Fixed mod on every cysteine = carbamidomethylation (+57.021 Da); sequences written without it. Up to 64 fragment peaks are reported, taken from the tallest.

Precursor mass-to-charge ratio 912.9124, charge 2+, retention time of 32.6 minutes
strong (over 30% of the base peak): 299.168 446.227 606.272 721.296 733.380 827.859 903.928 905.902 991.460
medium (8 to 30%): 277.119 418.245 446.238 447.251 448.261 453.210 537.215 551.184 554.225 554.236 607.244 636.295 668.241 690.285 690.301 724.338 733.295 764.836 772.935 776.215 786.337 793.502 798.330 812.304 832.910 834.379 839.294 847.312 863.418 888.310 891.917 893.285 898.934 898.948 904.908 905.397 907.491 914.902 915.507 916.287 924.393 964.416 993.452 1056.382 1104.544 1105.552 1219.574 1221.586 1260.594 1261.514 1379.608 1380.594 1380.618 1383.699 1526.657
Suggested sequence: VAQFCDIEENATNVSK (near certain)
Molecular formula: C76H121N21O29S
Theoretical neutral mass: 1823.8360 Da
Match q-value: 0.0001
Observed mass: 1823.810 Da
Order not shown by the fragments: V1-A2, N10-T12, N13-K16
Matched peaks: 299.168 (b3), 827.859 (y14++), 991.460 (y9), 721.296 (b6), 903.928 (prec-H2O++), 733.380 (y7), 606.272 (b5), 447.251 (y4), 1219.574 (y11), 690.301 (y12++), 418.245 (a4), 1526.657 (y13), 834.379 (b7), 446.238 (b4), 1105.552 (y10 isotope), 1104.544 (y10), 1380.618 (y12 isotope), 1379.608 (y12)

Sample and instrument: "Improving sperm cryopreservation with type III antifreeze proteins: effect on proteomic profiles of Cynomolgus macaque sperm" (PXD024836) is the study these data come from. The sample: organism: Macaca fascicularis; material: sperm. Digested with trypsin. Measured on timsTOF Pro.